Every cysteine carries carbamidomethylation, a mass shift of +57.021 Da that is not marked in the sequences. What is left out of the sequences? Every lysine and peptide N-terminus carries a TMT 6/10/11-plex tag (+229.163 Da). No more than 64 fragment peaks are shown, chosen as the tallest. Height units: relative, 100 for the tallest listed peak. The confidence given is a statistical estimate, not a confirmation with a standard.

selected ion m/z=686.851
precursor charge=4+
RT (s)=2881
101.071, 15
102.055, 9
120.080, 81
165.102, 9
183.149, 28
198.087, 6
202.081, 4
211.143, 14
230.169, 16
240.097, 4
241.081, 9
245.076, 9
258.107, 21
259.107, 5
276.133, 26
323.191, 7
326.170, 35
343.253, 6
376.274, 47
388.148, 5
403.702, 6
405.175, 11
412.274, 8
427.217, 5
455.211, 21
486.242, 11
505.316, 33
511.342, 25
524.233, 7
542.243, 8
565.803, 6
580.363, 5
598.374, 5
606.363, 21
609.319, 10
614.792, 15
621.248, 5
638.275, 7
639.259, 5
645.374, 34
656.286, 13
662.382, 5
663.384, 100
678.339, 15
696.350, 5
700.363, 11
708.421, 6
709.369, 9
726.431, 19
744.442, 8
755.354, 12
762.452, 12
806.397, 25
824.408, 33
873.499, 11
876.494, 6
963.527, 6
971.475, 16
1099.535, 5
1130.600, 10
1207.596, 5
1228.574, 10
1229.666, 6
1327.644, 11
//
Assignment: IS(+79.97)VSQFQEVPLDESNVGTEK (0.99)
Chemical formula: C111[13C]8H193N26[15N]2O43P; Calculated monoisotopic mass: 2743.3723 Da; Bonds covered: 16 of 19; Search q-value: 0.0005; Source protein: Paralemmin-3 (palm3, A1A5V2); Location: 370-389; Organism: Danio rerio
Interpreted peaks: 663.384 y4; 120.080 Imm-F; 376.274 y1; 326.170 EVP internal; 645.374 y4-H2O; 505.316 y2; 824.408 b5; 183.149 PL-CO internal; 276.133 QF internal; 806.397 b5-H2O; 511.342 b3-H3PO4; 455.211 PLDE internal; 606.363 y3; 258.107 QE internal; 726.431 b5-H3PO4; 971.475 b6; 230.169 whole tag; 101.071 Imm-Q; 678.339 b4-H2O; 211.143 PL internal; 656.286 PLDESN internal; 762.452 y5; 405.175 FQE internal; 700.363 y11-H2O^2+; 873.499 b6-H3PO4; 1327.644 b9; 1130.600 b8-H3PO4; 1228.574 b8; 609.319 b3; 245.076 DE internal; 709.369 y11^2+; 102.055 Imm-E; 412.274 b2-H3PO4; 542.243 PLDES internal; 744.442 y5-H2O; 323.191 y4-H2O^2+; 1229.666 b9-H3PO4; 963.527 y7; 343.253 b1; 876.494 y6; 598.374 b4-H3PO4; 696.350 b4; 1207.596 y9; 1099.535 b7; 202.081 SN internal; 240.097 QE-H2O internal

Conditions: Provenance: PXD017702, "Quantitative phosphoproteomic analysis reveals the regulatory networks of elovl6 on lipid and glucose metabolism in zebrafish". The sample analysed here came from Danio rerio. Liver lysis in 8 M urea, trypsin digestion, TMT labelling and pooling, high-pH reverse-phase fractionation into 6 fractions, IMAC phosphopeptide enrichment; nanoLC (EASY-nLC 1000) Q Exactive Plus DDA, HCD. Experimental condition: material: liver; extract: IMAC phosphopeptide enrichment; tmt mix: wild type and elovl6 knockout livers. The protease here was trypsin. Fragmentation: HCD; instrument: Q Exactive Plus.